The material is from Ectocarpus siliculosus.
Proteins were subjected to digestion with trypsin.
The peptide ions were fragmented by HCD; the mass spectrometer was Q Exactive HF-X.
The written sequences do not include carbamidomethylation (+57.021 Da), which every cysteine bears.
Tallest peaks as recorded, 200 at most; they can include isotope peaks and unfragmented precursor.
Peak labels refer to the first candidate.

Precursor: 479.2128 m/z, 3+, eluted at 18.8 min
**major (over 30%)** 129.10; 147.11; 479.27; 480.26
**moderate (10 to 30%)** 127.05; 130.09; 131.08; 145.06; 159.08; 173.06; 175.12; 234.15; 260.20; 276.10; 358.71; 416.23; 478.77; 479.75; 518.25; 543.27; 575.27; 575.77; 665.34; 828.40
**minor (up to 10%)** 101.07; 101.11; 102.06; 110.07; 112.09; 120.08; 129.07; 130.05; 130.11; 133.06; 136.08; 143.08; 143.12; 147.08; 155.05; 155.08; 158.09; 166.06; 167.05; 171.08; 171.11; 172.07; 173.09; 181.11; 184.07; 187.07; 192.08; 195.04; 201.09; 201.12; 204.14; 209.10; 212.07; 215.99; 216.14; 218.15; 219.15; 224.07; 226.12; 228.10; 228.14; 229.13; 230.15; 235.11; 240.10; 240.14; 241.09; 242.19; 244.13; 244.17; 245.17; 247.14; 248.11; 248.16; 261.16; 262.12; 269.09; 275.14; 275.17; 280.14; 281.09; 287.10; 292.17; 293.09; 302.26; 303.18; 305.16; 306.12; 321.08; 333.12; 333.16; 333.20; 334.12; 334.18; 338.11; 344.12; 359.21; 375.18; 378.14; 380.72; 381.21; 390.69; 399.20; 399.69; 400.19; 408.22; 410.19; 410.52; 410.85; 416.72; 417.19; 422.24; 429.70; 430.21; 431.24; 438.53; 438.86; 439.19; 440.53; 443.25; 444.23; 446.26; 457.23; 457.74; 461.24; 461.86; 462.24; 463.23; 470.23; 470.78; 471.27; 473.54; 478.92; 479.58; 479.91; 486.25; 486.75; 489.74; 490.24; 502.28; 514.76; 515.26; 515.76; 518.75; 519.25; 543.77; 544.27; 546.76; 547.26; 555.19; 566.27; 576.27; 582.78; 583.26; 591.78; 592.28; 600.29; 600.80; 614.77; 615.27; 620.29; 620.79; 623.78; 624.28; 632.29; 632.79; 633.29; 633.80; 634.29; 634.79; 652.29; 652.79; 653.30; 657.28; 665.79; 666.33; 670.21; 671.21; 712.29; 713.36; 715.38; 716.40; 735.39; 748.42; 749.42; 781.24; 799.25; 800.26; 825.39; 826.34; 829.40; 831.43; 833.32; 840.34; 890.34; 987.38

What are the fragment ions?
101.11 = Imm-K | 102.06 = Imm-E | 112.09 = Imm-R-17 | 129.10 = y1-18 | 130.09 = y1-17 | 130.11 = y1-18 isotope | 145.06 = a2 | 147.11 = y1 | 155.05 = b2-18 | 172.07 = internal GGG | 173.06 = b2 | 242.19 = y2-18 | 260.20 = y2 | 269.09 = b3-18 | 287.10 = b3 | 344.12 = b4 | 358.71 = y6(2+) | 359.21 = y6(2+) isotope | 446.26 = y4 | 457.74 = y8-64(2+) | 473.54 = p-17(3+) | 486.25 = y9-64(2+) | 486.75 = y9-64(2+) isotope | 489.74 = y8(2+) | 490.24 = y8(2+) isotope | 518.25 = y9(2+) | 518.75 = y9(2+) isotope | 519.25 = y9(2+) 2nd isotope | 543.27 = y11-64(2+) | 543.77 = y11-64(2+) isotope | 544.27 = y11-64(2+) 2nd isotope | 546.76 = y10(2+) | 547.26 = y10(2+) isotope | 566.27 = y11-18(2+) | 575.27 = y11(2+) | 575.77 = y11(2+) isotope | 576.27 = y11(2+) 2nd isotope | 600.29 = y12-64(2+) | 600.80 = y12-64(2+) isotope | 623.78 = y12-17(2+) | 624.28 = y12-17(2+) isotope | 632.29 = y12(2+) | 632.79 = y12(2+) isotope | 633.29 = y12(2+) 2nd isotope | 652.29 = y13-17(2+) | 652.79 = y13-17(2+) isotope | 653.30 = y13-17(2+) 2nd isotope | 716.40 = y6 | 831.43 = y7

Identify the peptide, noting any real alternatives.
DGNGGGM[Oxidation]DNRGELK (firm)
Another precursor seems to contribute: KYYAQGAR (2+, m/z 478.75): 175.12 = y1 | 292.17 = b2 | 303.18 = y3 | 431.24 = y4 | 502.28 = y5 | 665.34 = y6 | 828.40 = y7